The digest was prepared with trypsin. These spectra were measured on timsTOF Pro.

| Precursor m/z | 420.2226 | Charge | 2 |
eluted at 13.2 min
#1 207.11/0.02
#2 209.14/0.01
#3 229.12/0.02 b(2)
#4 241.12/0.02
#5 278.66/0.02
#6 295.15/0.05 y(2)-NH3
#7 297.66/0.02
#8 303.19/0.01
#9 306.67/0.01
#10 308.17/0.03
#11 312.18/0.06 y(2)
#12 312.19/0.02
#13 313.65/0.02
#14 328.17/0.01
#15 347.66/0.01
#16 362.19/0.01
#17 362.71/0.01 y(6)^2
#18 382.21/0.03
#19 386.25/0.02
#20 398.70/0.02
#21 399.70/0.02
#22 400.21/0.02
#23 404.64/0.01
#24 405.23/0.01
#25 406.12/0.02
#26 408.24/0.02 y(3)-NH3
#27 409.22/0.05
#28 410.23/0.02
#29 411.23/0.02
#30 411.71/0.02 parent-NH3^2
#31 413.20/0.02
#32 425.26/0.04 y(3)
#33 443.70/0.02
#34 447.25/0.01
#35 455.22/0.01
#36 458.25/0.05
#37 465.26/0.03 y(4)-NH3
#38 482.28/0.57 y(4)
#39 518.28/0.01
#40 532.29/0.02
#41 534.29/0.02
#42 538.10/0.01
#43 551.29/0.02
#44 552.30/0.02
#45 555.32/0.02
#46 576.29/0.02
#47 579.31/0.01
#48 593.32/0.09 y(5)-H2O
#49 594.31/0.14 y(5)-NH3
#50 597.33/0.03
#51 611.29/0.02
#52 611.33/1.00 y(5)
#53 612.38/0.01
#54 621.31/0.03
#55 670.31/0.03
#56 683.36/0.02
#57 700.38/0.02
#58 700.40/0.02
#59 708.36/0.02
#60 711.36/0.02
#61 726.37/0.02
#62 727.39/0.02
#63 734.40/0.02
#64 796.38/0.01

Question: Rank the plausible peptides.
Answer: DIEGLHR (good)

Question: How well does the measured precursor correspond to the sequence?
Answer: Calculated m/z: 420.2221; error: +1.1 ppm.